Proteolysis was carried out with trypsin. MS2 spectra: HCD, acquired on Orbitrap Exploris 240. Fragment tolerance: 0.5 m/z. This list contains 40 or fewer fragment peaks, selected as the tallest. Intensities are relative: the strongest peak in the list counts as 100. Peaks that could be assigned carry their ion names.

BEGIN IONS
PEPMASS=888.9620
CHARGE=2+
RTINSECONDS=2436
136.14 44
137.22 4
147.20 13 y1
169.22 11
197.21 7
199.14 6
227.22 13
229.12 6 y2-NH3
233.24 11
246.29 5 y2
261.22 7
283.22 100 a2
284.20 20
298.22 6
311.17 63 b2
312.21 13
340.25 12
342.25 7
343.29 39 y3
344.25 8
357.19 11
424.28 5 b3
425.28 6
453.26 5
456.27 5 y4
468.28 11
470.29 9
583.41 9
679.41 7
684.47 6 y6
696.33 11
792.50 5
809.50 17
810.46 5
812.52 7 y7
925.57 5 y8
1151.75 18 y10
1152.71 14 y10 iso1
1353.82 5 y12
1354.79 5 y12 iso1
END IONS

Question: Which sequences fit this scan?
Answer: YFLSDPELQNNIPVK (0.99)

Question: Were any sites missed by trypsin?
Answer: Missed cleavages: none.

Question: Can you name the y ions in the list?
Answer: y1, y2, y3, y4, y6, y7, y8, y10 and y12.